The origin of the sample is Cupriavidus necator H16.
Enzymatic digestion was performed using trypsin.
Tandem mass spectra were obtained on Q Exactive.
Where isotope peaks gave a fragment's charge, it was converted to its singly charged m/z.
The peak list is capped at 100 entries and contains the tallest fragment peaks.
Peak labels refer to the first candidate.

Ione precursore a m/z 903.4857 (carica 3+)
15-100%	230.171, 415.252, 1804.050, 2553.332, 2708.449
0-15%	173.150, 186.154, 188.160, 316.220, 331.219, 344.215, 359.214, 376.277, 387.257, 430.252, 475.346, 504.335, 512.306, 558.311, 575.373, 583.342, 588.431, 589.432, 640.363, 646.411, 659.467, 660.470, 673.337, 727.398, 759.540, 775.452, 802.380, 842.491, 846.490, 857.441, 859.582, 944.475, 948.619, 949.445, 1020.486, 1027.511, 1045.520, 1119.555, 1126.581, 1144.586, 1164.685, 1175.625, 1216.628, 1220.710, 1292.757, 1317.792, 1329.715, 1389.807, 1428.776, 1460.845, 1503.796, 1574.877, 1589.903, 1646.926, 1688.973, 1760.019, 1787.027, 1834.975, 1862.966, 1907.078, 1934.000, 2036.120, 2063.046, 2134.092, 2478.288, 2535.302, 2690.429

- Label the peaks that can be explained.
  376.277 [y1 +K(tmt)] | 504.335 [y2 +Q] | 575.373 [y3 +A] | 646.411 [y4 +A] | 775.452 [y5 +E] | 846.490 [y6 +A] | 1317.792 [y8 +NK(tmt)] | 1589.903 [y11 +GSQ] | 1688.973 [y12 +V] | 1760.019 [y13 +A] | 1907.078 [y14 +F] | 2036.120 [y15 +E] | 1175.625 [y18^2 +AQD] | 359.214 [b1 +(tmt)-E] | 430.252 [b2 +A] | 558.311 [b3 +Q] | 673.337 [b4 +D] | 802.380 [b5 +E] | 949.445 [b6 +F] | 1020.486 [b7 +A] | 1119.555 [b8 +V] | 1862.966 [b13] | 1934.000 [b14 +A] | 2063.046 [b15 +E] | 2134.092 [b16 +A] | 331.219 [a1] | 1834.975 [a13] | 2708.449 [p] | 230.171 [intact tag]

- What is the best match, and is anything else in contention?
  #1 (tmt)-EAQDEFAVGSQNK(tmt)AEAAQK(tmt) (0.99)

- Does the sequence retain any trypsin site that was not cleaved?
  1 found, after K13.

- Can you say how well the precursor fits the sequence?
  By calculation the m/z is 903.4868, which means an error of -1.2 ppm.

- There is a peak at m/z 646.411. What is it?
  m/z 646.411: y4, the last 4 residues (AAQK), charge 1+.